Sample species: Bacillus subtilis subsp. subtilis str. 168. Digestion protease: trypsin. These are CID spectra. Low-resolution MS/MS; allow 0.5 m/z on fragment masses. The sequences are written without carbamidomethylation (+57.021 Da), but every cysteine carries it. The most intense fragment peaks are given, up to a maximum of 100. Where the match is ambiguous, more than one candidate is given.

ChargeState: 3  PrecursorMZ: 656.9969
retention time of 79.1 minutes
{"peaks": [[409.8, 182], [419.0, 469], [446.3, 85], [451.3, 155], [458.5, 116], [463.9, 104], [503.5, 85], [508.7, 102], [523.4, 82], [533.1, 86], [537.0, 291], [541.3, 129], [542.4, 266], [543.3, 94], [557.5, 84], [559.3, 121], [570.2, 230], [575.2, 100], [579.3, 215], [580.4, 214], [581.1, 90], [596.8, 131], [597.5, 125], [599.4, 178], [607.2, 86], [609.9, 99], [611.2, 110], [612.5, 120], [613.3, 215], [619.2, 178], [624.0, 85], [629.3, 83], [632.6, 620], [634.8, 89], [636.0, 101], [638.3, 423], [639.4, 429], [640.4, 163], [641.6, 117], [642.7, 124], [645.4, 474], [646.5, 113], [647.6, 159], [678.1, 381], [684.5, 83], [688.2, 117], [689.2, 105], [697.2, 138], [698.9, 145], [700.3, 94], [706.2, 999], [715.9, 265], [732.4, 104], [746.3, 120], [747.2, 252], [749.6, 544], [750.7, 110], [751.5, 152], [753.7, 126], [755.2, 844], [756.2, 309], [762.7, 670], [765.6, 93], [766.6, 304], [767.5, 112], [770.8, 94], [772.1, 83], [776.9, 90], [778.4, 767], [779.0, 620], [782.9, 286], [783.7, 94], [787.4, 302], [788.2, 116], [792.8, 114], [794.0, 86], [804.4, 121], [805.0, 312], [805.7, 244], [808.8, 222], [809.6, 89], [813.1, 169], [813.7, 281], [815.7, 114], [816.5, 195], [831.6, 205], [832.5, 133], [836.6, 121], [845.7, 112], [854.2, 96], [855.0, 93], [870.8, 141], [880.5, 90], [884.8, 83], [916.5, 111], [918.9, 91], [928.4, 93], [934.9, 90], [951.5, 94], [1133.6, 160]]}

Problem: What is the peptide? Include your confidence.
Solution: GGDDTLFAKIDGTVKFER
How sure: 99%

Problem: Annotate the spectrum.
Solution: y10++ 596.8; y11++ 632.6; y5 678.1; b7 or y12++ 706.2; y13++ 762.7; y6 779.0

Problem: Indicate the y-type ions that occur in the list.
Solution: y5, y6, y10, y11 and y13.